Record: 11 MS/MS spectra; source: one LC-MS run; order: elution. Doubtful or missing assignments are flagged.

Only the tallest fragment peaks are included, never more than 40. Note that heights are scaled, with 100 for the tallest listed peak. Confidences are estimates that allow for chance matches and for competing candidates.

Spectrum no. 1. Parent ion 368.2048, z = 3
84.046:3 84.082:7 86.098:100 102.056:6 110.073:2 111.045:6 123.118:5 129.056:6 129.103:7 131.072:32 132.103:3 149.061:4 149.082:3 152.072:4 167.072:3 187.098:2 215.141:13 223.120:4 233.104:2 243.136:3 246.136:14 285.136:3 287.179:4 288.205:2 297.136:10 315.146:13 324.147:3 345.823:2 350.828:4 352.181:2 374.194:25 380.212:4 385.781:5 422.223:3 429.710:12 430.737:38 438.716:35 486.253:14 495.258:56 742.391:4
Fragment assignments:
86.098	imm. L/I
495.258	y8++
430.737	y7++
486.253	b8++
215.141	a2+
102.056	imm. E
742.391	y6-NH3+
287.179	y4++
380.212	y6++
243.136	b2+
132.103	y1+
422.223	y7-NH3++
84.046	imm. E-H2O
288.205	y2+
Top hit: IETGERERL
Match confidence: confident
Cleavages seen: 6 of 8 | Order not shown by the fragments: G4-E5, R6-E7

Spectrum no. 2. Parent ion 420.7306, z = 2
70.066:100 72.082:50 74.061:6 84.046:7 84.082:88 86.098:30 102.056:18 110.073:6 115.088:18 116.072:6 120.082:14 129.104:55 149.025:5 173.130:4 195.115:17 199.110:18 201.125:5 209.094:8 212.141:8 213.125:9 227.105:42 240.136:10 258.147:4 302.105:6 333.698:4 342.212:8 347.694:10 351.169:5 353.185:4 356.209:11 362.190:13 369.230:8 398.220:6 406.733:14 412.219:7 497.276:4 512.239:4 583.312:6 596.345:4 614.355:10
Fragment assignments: none made
Top hit: unknown

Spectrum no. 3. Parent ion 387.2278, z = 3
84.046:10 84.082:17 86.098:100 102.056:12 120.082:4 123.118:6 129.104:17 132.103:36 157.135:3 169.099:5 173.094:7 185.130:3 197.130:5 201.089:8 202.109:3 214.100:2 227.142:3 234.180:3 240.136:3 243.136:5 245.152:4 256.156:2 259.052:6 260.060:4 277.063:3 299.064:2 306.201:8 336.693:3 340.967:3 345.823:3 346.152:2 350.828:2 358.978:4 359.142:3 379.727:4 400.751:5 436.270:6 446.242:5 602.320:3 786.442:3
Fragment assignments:
86.098	imm. L/I
132.103	y1+
84.082	imm. K-NH3
102.056	imm. E
84.046	imm. E-H2O
201.089	AE internal
173.094	b3++
243.136	y2-H2O+
185.130	IA internal
157.135	IA-CO internal
240.136	b2-H2O+
602.320	b5+
Top hit: KESEKIIAEL
Match confidence: fairly confident
Cleavages seen: 3 of 9 | Order not shown by the fragments: K1-S3, E4-K5, I6-E9

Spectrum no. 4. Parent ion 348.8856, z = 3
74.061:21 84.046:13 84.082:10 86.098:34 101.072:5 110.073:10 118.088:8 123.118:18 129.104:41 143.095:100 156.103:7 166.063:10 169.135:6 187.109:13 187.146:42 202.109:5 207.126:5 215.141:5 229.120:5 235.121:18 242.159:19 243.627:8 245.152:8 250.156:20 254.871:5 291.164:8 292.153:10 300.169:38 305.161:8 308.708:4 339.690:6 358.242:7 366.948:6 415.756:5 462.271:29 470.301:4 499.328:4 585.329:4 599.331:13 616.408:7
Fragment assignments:
187.146	a2+
86.098	imm. L/I
74.061	a1+
84.046	imm. E-H2O
84.082	imm. K-NH3
118.088	y1+
358.242	y6++
616.408	y5+
415.756	y7++
215.141	b2+
308.708	y5++
499.328	KELK internal
470.301	y4-H2O+
Top hit: TIDVKELKV
Match confidence: fairly confident
Cleavages seen: 4 of 8 | Order not shown by the fragments: T1-I2, K5-K8

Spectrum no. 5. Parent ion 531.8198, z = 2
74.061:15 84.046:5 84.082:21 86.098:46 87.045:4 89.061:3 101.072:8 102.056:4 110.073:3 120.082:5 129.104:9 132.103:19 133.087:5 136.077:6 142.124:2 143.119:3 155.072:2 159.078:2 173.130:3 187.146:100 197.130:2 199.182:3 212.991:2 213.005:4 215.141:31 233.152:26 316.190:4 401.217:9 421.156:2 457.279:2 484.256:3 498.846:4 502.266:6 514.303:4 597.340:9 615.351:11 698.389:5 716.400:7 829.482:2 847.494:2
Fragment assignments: none made
Top hit: unknown

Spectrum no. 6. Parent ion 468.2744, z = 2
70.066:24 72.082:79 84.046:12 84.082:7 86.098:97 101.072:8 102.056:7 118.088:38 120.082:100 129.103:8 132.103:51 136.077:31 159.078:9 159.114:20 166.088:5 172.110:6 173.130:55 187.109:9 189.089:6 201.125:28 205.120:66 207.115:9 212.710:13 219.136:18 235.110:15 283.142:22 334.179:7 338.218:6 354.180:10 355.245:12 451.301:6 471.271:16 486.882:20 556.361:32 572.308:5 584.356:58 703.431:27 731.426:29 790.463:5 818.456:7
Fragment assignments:
120.082	imm. F
86.098	imm. L/I
72.082	imm. V
205.120	y2+
584.356	b6+
173.130	VT-CO internal
118.088	y1+
556.361	a6+
731.426	b7+
201.125	VT internal
703.431	a7+
471.271	b5+
235.110	FS internal
207.115	FS-CO internal
159.078	TG internal
187.109	y2-H2O+
334.179	y3-H2O+
818.456	b8+
790.463	a8+
Top hit: RVTGGIFSV
Match confidence: fairly confident
Cleavages seen: 4 of 8 | Order not shown by the fragments: R1-G5

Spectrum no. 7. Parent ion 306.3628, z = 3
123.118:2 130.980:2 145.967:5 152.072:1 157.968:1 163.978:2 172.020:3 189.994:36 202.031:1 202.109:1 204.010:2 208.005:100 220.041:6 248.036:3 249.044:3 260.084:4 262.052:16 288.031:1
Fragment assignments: none made
Top hit: not identified

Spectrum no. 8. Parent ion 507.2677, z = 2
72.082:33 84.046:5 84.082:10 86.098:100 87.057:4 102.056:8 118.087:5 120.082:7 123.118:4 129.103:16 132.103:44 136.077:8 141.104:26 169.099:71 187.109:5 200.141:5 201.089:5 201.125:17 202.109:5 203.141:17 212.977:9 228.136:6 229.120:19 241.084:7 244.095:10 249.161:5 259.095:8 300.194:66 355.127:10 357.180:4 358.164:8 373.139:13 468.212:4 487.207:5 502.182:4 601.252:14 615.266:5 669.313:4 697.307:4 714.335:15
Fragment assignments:
86.098	imm. L/I
169.099	PA internal
300.194	y3+
132.103	y1+
72.082	imm. V
141.104	PA-CO internal
229.120	b2+
203.141	y2+
201.125	a2+
714.335	b6+
601.252	b5+
373.139	EEN internal
355.127	EEN-H2O internal
244.095	EN internal
259.095	EE internal
358.164	b3+
102.056	imm. E
241.084	EE-H2O internal
228.136	NI internal
487.207	b4+
84.046	imm. E-H2O
200.141	NI-CO internal
357.180	ENI internal
502.182	EEEN internal
697.307	b6-NH3+
87.057	imm. N
Top hit: VEEENIPAL
Match confidence: confident
Cleavages seen: 7 of 8 | Order not shown by the fragments: V1-E2

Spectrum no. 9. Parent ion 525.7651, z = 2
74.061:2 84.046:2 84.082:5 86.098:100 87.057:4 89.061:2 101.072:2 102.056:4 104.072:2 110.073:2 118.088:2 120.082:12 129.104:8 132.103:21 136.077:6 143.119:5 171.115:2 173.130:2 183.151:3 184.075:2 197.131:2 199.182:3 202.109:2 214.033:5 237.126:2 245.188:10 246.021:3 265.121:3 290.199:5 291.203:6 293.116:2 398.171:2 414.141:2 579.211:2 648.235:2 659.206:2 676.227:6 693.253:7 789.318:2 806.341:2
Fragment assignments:
86.098	imm. L/I
132.103	y1+
245.188	y2+
693.253	b6+
676.227	b6-NH3+
136.077	imm. Y
87.057	imm. N
102.056	imm. E
265.121	a2+
806.341	b7+
293.116	b2+
84.046	imm. E-H2O
579.211	b5+
789.318	b7-NH3+
Top hit: YEGDNNILL
Match confidence: confident
Cleavages seen: 5 of 8 | Order not shown by the fragments: Y1-E2, G3-N5

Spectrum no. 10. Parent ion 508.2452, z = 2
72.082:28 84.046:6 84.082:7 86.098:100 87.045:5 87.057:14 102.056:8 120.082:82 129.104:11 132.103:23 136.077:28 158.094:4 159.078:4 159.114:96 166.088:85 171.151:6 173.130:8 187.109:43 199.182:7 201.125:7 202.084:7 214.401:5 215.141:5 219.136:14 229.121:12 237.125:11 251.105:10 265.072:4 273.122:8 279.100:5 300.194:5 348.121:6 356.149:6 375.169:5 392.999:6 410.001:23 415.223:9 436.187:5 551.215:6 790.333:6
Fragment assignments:
86.098	imm. L/I
159.114	a2+
166.088	y1+
120.082	imm. F
187.109	b2+
72.082	imm. V
136.077	imm. Y
87.057	imm. N
229.121	ID internal
237.125	y2+
251.105	YS internal
415.223	b4+
273.122	SNA internal
201.125	ID-CO internal
202.084	SN internal
436.187	YSNA internal
300.194	b3+
279.100	DY internal
Top hit: SVIDYSNAF
Match confidence: confident
Cleavages seen: 5 of 8 | Order not shown by the fragments: S1-V2, Y5-N7

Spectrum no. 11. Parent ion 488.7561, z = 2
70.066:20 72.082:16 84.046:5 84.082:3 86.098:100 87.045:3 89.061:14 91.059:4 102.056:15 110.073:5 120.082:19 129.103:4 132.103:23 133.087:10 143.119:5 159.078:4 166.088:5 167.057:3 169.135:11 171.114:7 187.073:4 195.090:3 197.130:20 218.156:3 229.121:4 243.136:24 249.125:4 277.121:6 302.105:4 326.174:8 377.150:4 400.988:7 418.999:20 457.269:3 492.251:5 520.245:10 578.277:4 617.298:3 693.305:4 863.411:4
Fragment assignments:
86.098	imm. L/I
243.136	y2-H2O+
132.103	y1+
197.130	VP internal
70.066	imm. P
120.082	imm. F
72.082	imm. V
102.056	imm. E
169.135	VP-CO internal
520.245	b5+
326.174	PVE internal
277.121	b2+
84.046	imm. E-H2O
492.251	a5+
249.125	a2+
229.121	VE internal
617.298	b6+
457.269	y4+
Top hit: FESGVPVEL
Match confidence: leaning
Other candidates: KEDFPVEL - doubtful
Different peptides fit this precursor.

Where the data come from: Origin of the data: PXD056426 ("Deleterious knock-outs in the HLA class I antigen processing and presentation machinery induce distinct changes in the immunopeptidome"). Sample source (organism): Homo sapiens. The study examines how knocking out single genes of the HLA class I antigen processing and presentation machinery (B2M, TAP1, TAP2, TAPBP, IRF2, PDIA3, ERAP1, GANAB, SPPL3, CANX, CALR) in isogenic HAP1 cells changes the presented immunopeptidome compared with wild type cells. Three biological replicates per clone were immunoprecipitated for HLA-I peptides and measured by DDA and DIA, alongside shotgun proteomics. Conditions of this sample: strain: HAP1; material: cultured cells; extract: HLA class I immunopeptides (W6/32 immunoprecipitation). Peptides analyzed as is, no protease digest. The fragmentation method was HCD, and the measurements were made on Q Exactive HF.